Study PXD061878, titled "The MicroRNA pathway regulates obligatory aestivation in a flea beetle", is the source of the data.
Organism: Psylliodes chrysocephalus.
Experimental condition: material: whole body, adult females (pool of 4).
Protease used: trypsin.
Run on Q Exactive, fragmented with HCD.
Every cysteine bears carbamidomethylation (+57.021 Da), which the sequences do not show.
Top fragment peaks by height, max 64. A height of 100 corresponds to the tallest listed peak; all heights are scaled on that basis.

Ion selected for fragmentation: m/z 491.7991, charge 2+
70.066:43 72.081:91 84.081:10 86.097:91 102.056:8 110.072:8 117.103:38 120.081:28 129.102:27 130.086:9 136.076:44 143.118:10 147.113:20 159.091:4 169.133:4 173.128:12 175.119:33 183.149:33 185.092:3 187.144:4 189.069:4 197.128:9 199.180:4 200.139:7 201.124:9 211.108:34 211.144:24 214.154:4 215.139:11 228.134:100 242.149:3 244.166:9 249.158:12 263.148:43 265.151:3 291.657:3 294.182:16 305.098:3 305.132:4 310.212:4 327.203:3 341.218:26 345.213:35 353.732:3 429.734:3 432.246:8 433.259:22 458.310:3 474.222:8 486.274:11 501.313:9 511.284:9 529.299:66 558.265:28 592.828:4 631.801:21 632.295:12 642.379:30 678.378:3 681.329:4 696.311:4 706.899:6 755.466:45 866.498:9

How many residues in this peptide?
9 residues in total.

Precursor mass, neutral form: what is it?
A neutral mass of 981.584 Da follows from (m/z − 1.00728) × 2.

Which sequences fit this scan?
{"VQILPSPTK": "99%"}

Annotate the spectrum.
70.07 (immonium P); 72.08 (immonium V); 84.08 (immonium K-NH3); 86.10 (immonium L/I); 129.10 (y1-H2O); 130.09 (y1-NH3); 147.11 (y1); 183.15 (internal-LP-CO); 185.09 (internal-PS); 200.14 (a2); 211.11 (b2-NH3); 211.14 (internal-LP); 214.15 (internal-QI-CO); 228.13 (b2); 242.15 (internal-QI); 265.15 (y5++); 327.20 (y3-H2O); 341.22 (b3); 345.21 (y3); 432.25 (y4); 433.26 (y8-H2O++); 511.28 (y5-H2O); 529.30 (y5); 642.38 (y6); 755.47 (y7); 866.50 (y8-NH3)

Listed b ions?
b2 and b3.

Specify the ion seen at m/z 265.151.
The peak at m/z 265.151 is y5++: the last 5 residues (PSPTK), charge 2+.